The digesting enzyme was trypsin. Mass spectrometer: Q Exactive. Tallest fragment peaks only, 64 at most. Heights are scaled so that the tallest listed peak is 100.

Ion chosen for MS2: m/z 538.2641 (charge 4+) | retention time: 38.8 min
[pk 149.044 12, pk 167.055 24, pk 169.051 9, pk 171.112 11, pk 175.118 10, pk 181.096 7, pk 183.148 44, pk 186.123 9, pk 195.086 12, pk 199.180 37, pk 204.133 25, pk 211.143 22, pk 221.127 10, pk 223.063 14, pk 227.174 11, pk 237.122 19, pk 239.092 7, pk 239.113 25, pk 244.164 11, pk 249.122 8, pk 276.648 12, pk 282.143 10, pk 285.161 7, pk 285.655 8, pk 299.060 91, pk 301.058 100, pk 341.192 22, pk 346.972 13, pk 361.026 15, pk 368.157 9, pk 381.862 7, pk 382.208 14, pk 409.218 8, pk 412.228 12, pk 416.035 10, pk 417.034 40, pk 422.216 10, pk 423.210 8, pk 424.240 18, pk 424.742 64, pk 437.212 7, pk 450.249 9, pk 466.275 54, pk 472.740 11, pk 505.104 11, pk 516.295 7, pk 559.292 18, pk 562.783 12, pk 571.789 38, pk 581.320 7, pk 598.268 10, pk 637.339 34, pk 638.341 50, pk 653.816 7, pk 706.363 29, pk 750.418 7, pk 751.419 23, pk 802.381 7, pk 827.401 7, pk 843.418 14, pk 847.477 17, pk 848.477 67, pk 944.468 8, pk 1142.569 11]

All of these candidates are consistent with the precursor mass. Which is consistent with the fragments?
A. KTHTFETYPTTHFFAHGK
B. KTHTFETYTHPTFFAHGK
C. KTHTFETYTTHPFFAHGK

Option A.

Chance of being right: 99%
Fragment ions:
y2: 204.133
y3: 341.192
y4: 412.228
y5: 559.292
y6: 706.363
y7: 843.418
y7^2+: 422.216
y8: 944.468
y8^2+: 472.740
y10: 1142.569
y10^2+: 571.789
b7^2+: 423.210
y2-18: 186.123
y10-18^2+: 562.783
b4-18: 450.249
b7-18: 827.401
Likely co-fragmented peptide: ILPLGNPPPR, charge 2, m/z 537.32; its peaks: y1 175.118, b2 227.174, y4 466.275, y6 637.339, y7 750.418, y8 847.477